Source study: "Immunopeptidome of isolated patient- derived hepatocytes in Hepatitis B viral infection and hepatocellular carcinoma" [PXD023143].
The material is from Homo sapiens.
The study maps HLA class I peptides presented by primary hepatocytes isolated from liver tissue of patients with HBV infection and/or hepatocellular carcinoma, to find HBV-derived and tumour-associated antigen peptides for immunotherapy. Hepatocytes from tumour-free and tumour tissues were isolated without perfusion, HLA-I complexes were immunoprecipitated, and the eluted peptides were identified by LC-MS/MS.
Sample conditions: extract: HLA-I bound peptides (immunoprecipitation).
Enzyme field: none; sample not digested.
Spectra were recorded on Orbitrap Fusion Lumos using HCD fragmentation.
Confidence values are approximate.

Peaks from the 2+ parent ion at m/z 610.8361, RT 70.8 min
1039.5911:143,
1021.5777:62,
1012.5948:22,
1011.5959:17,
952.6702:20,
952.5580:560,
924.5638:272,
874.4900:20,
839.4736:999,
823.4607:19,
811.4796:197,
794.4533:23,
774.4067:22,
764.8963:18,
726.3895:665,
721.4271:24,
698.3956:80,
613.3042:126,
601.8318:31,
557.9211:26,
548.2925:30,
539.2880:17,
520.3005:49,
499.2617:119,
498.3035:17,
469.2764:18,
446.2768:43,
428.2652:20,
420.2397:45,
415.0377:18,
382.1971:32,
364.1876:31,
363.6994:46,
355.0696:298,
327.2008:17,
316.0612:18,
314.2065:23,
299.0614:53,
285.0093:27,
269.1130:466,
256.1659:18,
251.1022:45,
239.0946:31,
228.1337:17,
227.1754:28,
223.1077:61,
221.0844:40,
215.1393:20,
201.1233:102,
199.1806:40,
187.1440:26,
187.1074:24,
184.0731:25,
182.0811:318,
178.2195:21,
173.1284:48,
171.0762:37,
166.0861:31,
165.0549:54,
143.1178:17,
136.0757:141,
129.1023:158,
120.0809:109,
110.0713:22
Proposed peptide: RLNDGGLLLSY
Probability: 0.99
Other contenders: none
Modifications: none | Theoretical neutral mass: 1219.6561 Da | Share of listed intensity explained: 76% | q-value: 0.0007 | Source protein: Acetyl-CoA carboxylase 2 (ACACB, O00763) | Location: 851-861 | Organism: Homo sapiens | Stretches of unproven order: R1-D4
Peaks accounted for:
1039.5911:143 = b10,
1021.5777:62 = b10-18,
1012.5948:22 = unassigned,
1011.5959:17 = a10,
952.6702:20 = unassigned,
952.5580:560 = b9,
924.5638:272 = a9,
874.4900:20 = unassigned,
839.4736:999 = b8,
823.4607:19 = unassigned,
811.4796:197 = a8,
794.4533:23 = unassigned,
774.4067:22 = unassigned,
764.8963:18 = unassigned,
726.3895:665 = b7,
721.4271:24 = unassigned,
698.3956:80 = a7,
613.3042:126 = b6,
601.8318:31 = parent-18^2+,
557.9211:26 = unassigned,
548.2925:30 = unassigned,
539.2880:17 = unassigned,
520.3005:49 = b10^2+,
499.2617:119 = b4,
498.3035:17 = unassigned,
469.2764:18 = unassigned,
446.2768:43 = unassigned,
428.2652:20 = unassigned,
420.2397:45 = b8^2+,
415.0377:18 = unassigned,
382.1971:32 = y3,
364.1876:31 = y3-18,
363.6994:46 = b7^2+,
355.0696:298 = unassigned,
327.2008:17 = unassigned,
316.0612:18 = unassigned,
314.2065:23 = internal-LLS,
299.0614:53 = unassigned,
285.0093:27 = unassigned,
269.1130:466 = y2,
256.1659:18 = unassigned,
251.1022:45 = y2-18,
239.0946:31 = unassigned,
228.1337:17 = internal-LN,
227.1754:28 = internal-LL,
223.1077:61 = unassigned,
221.0844:40 = unassigned,
215.1393:20 = unassigned,
201.1233:102 = internal-LS,
199.1806:40 = internal-LL-28,
187.1440:26 = unassigned,
187.1074:24 = unassigned,
184.0731:25 = unassigned,
182.0811:318 = y1,
178.2195:21 = unassigned,
173.1284:48 = internal-LS-28,
171.0762:37 = unassigned,
166.0861:31 = unassigned,
165.0549:54 = unassigned,
143.1178:17 = unassigned,
136.0757:141 = Imm-Y,
129.1023:158 = unassigned,
120.0809:109 = unassigned,
110.0713:22 = unassigned